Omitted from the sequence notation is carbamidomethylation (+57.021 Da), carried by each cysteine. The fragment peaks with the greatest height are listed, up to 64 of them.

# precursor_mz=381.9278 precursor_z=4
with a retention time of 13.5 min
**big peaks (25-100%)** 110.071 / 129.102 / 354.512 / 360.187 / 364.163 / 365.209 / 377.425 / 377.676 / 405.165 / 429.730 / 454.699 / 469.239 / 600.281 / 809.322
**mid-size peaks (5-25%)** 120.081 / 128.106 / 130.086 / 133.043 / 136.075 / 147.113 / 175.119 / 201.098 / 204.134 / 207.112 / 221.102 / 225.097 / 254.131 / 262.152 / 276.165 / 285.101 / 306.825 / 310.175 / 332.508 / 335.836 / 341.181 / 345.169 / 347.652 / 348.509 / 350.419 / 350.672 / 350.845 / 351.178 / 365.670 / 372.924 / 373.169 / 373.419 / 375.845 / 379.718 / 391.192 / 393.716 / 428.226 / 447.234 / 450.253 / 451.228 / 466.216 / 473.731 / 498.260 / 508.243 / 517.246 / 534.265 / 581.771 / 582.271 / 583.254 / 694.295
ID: QTKQMVDCSHYK
Posterior probability: 0.99
Precursor mass error: -2.6 ppm | Share of listed intensity explained: 47% | Observed mass: 1523.682 Da | Order not fixed by the main ion series: T2-M5
What each peak is: 110.071 is imm. H | 129.102 is y1-H2O | 130.086 is y1-NH3 | 133.043 is imm. C(cam) | 136.075 is imm. Y | 147.113 is y1 | 225.097 is internal SH | 310.175 is y2 | 341.181 is b3-NH3 | 347.652 is y5++ | 377.425 is p-H2O++++ | 377.676 is p-NH3++++ | 405.165 is y6++ | 447.234 is y3 | 454.699 is y7++ | 466.216 is y11+++ | 469.239 is b4-NH3 | 534.265 is y4 | 600.281 is b5-NH3 | 694.295 is y5 | 809.322 is y6

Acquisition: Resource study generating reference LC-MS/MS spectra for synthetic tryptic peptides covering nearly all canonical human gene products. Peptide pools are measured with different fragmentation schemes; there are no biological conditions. Sample details: run type: standard. Precursor fragmentation: HCD. No biological sample was used; the peptides were synthesised.